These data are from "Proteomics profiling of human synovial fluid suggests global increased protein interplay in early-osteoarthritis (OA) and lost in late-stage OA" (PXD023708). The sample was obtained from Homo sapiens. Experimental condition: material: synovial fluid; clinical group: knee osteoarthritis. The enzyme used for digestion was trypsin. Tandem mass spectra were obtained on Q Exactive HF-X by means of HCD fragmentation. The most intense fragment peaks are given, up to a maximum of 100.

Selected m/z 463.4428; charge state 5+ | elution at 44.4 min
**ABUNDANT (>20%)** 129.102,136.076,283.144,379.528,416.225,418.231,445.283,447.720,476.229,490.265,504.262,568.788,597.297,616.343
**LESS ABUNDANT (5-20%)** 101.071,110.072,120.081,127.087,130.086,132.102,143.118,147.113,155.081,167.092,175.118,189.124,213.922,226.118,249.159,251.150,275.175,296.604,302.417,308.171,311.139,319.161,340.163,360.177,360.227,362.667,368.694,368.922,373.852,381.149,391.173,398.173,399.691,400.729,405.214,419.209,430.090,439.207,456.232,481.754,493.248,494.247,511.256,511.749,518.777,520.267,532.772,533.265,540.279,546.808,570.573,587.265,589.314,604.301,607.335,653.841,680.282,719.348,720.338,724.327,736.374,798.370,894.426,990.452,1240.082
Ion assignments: 147.113 = y1, 319.161 = y3, 418.231 = y4, 604.301 = y6, 798.370 = y7, 399.691 = y7++, 456.232 = y8++, 520.267 = y9++, 568.788 = y10++, 379.528 = y10+++, 597.297 = y11++, 653.841 = y12++, 587.265 = b5, 724.327 = b6, 362.667 = b6++, 419.209 = b7++, 894.426 = b8, 447.720 = b8++, 504.262 = b9++, 589.314 = b11++, 129.102 = y1-H2O, 130.086 = y1-NH3, 391.173 = y7-NH3++, 511.256 = y9-H2O++, 511.749 = y9-NH3++, 439.207 = b8-NH3++, 127.087 = internal-GP-CO, 155.081 = internal-GP, 226.118 = internal-PQ, 251.150 = internal-HL, 308.171 = internal-LH[+57.0215], 381.149 = internal-H[+57.0215]AD, 719.348 = internal-PQLH[+57.0215]AD, 101.071 = imm(Q), 110.072 = imm(H)
Hits: {"KAEEEHLGILGPQLH[+57.0215]ADVGDK": "high"}
PTMs: carbamidomethylation on H15; Chemical formula: C100H161N29O34; Theoretical neutral mass: 2312.1761 Da; Mass error: +0.7 ppm; Share of listed intensity explained: 52%; Cleavages seen: 14 of 20; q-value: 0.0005; Neutral mass: 2312.178 Da; Order not fixed by the main ion series: K1-E5, A16-D17, G19-D20